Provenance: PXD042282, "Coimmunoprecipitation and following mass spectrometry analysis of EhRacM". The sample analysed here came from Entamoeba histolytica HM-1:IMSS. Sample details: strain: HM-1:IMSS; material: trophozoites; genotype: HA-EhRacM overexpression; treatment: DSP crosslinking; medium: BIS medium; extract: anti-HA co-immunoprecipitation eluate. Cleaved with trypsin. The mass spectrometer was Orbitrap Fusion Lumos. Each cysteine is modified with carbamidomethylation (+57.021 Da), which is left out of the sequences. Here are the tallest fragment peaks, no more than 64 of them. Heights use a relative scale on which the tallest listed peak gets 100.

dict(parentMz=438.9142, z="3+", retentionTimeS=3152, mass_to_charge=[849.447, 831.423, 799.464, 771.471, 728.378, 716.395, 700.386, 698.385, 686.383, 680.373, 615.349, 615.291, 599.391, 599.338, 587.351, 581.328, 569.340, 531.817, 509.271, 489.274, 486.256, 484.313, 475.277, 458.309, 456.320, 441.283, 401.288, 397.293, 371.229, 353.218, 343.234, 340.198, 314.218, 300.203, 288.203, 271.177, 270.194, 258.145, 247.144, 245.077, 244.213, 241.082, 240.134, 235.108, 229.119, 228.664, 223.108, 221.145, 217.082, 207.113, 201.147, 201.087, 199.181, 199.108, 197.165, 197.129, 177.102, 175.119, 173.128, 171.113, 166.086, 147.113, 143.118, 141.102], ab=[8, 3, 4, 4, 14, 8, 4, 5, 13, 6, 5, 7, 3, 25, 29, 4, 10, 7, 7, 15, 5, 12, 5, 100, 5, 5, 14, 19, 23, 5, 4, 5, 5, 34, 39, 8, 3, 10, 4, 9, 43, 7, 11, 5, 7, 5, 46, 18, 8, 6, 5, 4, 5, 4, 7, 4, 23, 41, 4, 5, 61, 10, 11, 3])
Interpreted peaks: y1 = 175.119; y2 = 288.203; y3 = 401.288; y3²⁺ = 201.147; y4 = 458.309; y5 = 587.351; y6 = 716.395; y7 = 831.423; b2 = 258.145; b3 = 371.229; b4 = 484.313; b5 = 599.338; b6 = 728.378; y2-H2O = 270.194; y2-NH3 = 271.177; y4-NH3 = 441.283; y4-NH3²⁺ = 221.145; y5-H2O = 569.340; y6-H2O = 698.385; b2-H2O = 240.134; b3-H2O = 353.218; b5-H2O = 581.328; a3 = 343.234; a4 = 456.320; a6 = 700.386; int. GL-CO = 143.118; int. GL = 171.113; int. DE-CO = 217.082; int. ID = 229.119; int. DE = 245.077
Best match: KEIIDEEGLIR [high, 99%]
Formula: C57H99N15O20; Calculated mass: 1313.7191 Da; Bonds covered: 9 of 10; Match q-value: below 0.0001; Neutral mass: 1313.721 Da; Residues whose order the peaks leave open: K1-E2